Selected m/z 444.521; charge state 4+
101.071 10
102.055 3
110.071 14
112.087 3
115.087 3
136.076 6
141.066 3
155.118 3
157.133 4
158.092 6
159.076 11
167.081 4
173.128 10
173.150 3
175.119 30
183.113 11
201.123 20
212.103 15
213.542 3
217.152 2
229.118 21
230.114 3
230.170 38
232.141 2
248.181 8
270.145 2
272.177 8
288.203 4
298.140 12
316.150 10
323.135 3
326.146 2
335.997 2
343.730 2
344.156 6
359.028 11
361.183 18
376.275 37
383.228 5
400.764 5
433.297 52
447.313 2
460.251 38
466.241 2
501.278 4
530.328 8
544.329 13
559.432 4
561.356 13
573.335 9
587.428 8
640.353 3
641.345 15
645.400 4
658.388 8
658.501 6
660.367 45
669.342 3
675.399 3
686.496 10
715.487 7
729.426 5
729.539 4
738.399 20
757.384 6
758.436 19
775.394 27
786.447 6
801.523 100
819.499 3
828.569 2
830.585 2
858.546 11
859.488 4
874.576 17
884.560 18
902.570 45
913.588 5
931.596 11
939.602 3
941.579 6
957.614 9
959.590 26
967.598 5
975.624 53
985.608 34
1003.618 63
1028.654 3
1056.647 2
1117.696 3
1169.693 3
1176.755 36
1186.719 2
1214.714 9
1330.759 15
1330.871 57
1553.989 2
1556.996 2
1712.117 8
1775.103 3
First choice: [+229.1629]-K[+229.1629]VDTTPNQGK[+229.1629] - very high, 99%
Chemical formula: C69[13C]12H138N17[15N]3O23
Share of listed intensity explained: 44%
Bond coverage: 9 of 9
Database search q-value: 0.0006
Species: Homo sapiens
Residues whose order the peaks leave open: none
Assignments:
- y1, 376.275
- y2, 433.297
- y2 2+, 217.152
- y3, 561.356
- y4, 675.399
- b1, 587.428
- b2, 686.496
- b3, 801.523
- b4, 902.570
- b5, 1003.618
- b7, 1214.714
- y3-NH3, 544.329
- b4-H2O, 884.560
- b5-H2O, 985.608
- a1, 559.432
- a2, 658.501
- a4, 874.576
- a5, 975.624
- a7, 1186.719
- VDT-H2O internal, 298.140
- VDT internal, 316.150
- imm(Q), 101.071
- whole tag, 230.170

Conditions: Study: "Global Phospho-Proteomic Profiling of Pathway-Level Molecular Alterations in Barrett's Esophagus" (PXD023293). The sample was taken from Homo sapiens. Experimental condition: material: esophageal biopsy; multiplexed: Barrett's esophagus, paired adjacent normal and non-Barrett's control biopsies. Cleavage enzyme: trypsin. Instrument | Q Exactive HF-X. Note that fragments of known charge are reported as if singly charged.